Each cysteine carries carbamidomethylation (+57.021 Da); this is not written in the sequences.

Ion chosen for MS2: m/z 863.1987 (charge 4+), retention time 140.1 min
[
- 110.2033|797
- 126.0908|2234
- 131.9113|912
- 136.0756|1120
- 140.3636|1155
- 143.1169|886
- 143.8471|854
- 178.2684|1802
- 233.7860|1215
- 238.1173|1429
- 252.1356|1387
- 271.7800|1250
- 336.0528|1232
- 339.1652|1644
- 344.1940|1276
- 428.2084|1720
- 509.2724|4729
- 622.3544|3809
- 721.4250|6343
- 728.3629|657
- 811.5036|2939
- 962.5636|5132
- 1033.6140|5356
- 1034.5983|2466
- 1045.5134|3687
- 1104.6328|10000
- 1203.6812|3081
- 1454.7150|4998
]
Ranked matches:
#1 AGIEGLDEFLTGPTAIATSSEDAVAAAK[Acetyl]VISGFAK (confidence 40%)
Measured neutral mass: 3448.766 Da
Annotation: K(ac)-NH3 immonium 126.0908 | K(ac) immonium 143.1169 | b(5) 428.2084 | y(5) 509.2724 | y(6) 622.3544 | y(7) 721.4250 | y(9) 962.5636 | y(10) 1033.6140 | b(10) 1045.5134 | y(11) 1104.6328 | b(15)-H2O 1454.7150

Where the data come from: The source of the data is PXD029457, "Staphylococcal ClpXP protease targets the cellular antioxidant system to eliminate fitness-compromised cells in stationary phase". Sample origin: Staphylococcus aureus. Proteolytic enzyme: trypsin. Run on Orbitrap Fusion Lumos.